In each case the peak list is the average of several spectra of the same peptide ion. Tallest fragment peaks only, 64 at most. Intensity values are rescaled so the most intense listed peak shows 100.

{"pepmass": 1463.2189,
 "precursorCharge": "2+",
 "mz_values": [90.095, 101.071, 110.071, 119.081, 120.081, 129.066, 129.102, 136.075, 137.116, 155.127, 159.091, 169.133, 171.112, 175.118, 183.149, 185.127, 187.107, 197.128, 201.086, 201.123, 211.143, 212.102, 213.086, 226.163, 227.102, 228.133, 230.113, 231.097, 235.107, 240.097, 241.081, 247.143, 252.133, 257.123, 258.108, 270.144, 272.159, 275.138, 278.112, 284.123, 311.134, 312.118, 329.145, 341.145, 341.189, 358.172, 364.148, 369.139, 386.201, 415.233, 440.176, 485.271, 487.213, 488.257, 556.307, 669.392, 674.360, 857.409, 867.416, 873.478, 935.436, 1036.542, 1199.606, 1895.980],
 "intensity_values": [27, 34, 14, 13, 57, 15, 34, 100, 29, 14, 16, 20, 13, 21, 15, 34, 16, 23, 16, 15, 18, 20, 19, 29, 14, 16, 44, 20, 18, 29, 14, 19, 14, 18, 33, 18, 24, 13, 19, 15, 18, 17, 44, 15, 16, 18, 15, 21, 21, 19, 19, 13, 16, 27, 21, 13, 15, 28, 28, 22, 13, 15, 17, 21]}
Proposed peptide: TQQEAYVFAPATLSN[Deamidated]IYYGF[Deamidated]LAVNSR (possible, 45%); alternatively TQQEAYVFAPATLSNIYYGF[Deamidated]LAVN[Deamidated]SR (unlikely, 10%)
Labelled peaks for the first candidate: {"101.071": "Imm-Q", "120.081": "Imm-F", "136.075": "Imm-Y", "175.118": "y1", "212.102": "b2-H2O", "213.086": "b2-NH3", "230.113": "b2", "252.133": "int. PAT-H2O", "270.144": "int. PAT", "311.134": "int. QEA-H2O", "329.145": "int. QEA", "341.145": "b3-NH3", "358.172": "b3", "364.148": "int. EAY", "369.139": "int. YGF[Deamidated]", "415.233": "int. VFAP", "487.213": "b4", "935.436": "y17-H2O++"}

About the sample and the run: The material is from Escherichia coli. The technique used to fragment the peptides was HCD.